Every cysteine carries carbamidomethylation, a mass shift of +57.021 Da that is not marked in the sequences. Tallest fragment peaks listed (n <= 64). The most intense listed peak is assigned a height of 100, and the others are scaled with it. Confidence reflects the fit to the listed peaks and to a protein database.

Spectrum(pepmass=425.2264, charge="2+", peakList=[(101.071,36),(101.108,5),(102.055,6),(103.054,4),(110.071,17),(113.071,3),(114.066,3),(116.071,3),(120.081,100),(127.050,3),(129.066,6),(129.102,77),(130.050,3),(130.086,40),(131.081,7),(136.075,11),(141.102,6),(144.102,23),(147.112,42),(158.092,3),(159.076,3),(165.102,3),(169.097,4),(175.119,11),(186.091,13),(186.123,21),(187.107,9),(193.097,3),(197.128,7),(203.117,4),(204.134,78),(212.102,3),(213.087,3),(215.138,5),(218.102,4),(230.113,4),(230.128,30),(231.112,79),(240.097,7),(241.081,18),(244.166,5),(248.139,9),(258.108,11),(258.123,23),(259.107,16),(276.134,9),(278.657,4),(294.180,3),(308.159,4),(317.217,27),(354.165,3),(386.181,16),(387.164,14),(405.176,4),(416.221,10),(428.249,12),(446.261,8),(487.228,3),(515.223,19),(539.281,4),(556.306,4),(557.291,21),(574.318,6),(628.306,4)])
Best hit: QFQELGK (99%)
PTMs: none
Mass error: -1.1 ppm
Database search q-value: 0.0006
Organism: Rattus norvegicus
Order taken from the database: Q1-F2
Fragment annotation:
120.08: imm F
204.13: y2
129.10: y1-H2O
147.11: y1
130.09: y1-NH3
101.07: a1
317.22: y3
258.12: b2-H2O
186.12: y2-H2O
557.29: y5-NH3
515.22: b4-H2O
259.11: b2-NH3
386.18: b3-H2O
387.16: b3-NH3
428.25: y4-H2O
258.11: QE internal
416.22: precursor-H2O^2
248.14: a2
276.13: b2
187.11: y2-NH3
446.26: y4
240.10: QE-H2O internal
574.32: y5
102.06: imm E
101.11: imm K
405.18: FQE internal
230.11: QE-CO internal
556.31: y5-H2O
278.66: y5-H2O^2
628.31: b5-H2O

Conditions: Source species: Rattus norvegicus. Conditions of this sample: method: nanoLC-MS/MS, data-dependent acquisition, label-free. The protease used was trypsin.